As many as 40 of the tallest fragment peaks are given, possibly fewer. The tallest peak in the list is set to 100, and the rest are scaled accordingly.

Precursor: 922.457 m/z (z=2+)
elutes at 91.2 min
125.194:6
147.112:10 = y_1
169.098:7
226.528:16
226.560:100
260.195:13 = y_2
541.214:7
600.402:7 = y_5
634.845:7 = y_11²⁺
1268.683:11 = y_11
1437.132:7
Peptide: (-17.03)-QYVSDPDNNLDQIVLK, 0.90
Calculated mass: 1842.9000 Da
Share of listed intensity explained: 25%
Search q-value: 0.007
Organism: Fervidobacterium gondwanense
Neutral mass: 1842.899 Da
Order taken from the database: Q1-D5, P6-D11, Q12-V14

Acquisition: Sample: Fervidobacterium gondwanense DSM 13020. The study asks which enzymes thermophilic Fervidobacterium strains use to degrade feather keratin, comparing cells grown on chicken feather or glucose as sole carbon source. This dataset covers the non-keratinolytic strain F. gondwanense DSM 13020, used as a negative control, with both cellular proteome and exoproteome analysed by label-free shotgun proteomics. Sample conditions: strain: DSM 13020; genome: CP126501. The protease here was trypsin. Instrument for these spectra: Orbitrap Exploris 480.